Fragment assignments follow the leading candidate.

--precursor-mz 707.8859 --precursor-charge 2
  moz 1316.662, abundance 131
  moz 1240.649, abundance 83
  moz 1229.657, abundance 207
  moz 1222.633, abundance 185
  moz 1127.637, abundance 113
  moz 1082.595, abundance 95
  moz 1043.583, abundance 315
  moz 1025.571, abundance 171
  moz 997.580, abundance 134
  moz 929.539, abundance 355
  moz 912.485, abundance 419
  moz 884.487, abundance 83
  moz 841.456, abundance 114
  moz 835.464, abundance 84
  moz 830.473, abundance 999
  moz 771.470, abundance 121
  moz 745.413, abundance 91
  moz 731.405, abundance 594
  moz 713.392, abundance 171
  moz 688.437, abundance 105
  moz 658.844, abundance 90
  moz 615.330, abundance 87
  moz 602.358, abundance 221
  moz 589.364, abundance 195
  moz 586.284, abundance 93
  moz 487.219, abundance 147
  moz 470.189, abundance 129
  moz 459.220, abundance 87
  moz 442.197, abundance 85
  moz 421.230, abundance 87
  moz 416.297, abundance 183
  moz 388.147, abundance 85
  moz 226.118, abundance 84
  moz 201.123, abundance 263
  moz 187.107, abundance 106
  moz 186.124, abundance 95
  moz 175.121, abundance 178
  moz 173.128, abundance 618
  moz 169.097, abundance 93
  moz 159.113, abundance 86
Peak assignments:
1043.583  y12
487.219  b4
713.392  b6
841.456  b8
421.230  b8^2
912.485  b9
1025.571  b10
1082.595  b11
1240.649  b13
1222.633  b13-H2O
884.487  a9
997.580  a10
Top candidate: TRNDLIAGAIGGTVG (99%)
Modifications: none; Monoisotopic mass: 1413.7576 Da; Precursor mass error: -0.2 ppm; Intensity explained: 26%; Bonds covered: 8 of 14; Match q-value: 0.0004; Specificity: one end was not made by the enzyme; Order not fixed by the main ion series: T1-N3, A7-G8, G12-T13, V14-G15

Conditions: Species of origin: Saccharomyces cerevisiae. Recorded for this sample: material: mitochondria. The protein sample was treated with trypsin for digestion. Note that the instrument was Orbitrap Exploris 480.